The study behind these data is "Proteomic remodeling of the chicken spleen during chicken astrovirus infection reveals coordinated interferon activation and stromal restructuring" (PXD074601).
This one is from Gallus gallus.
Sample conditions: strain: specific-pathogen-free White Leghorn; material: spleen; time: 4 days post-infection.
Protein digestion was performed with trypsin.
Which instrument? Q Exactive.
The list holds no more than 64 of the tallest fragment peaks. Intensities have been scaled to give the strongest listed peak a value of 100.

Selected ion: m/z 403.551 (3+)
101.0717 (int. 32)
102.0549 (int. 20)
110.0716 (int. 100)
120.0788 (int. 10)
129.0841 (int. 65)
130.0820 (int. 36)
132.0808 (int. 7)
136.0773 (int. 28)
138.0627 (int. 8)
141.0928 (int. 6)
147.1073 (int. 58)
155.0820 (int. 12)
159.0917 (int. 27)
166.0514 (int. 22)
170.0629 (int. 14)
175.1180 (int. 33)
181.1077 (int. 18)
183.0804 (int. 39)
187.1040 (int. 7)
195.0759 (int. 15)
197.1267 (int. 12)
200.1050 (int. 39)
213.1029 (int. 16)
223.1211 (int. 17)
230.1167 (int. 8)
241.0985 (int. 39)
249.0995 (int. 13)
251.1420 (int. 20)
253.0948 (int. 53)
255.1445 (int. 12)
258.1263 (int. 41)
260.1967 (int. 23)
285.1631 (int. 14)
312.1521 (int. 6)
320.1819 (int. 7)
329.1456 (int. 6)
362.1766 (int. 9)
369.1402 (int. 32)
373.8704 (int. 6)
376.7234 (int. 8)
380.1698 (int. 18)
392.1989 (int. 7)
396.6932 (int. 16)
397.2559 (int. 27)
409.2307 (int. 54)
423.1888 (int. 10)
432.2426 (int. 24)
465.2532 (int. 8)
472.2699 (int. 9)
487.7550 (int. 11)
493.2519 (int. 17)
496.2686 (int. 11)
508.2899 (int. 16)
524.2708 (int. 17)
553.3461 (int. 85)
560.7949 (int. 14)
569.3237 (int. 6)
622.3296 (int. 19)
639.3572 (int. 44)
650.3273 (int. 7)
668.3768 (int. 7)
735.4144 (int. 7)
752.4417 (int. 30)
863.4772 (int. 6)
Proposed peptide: AQEQLNQHIK, probability 0.99
Modified residues: none; Backbone bonds with an ion: 6 of 9; Protein: Albumin (ALB, P19121); Observed mass: 1207.631 Da; Stretches of unproven order: A1-Q2, N6-Q7, I9-K10
Explained peaks:
260.1967: y(2)+
397.2559: y(3)+
639.3572: y(5)+
320.1819: y(5)++
752.4417: y(6)+
376.7234: y(6)++
200.1050: b(2)+
329.1456: b(3)+
508.2899: y(4)-NH3+
622.3296: y(5)-NH3+
735.4144: y(6)-NH3+
863.4772: y(7)-NH3+
432.2426: y(7)-NH3++
496.2686: y(8)-H2O++
560.7949: y(9)-NH3++
380.1698: int. NQH
493.2519: int. LNQH
101.0717: immonium Q
102.0549: immonium E
110.0716: immonium H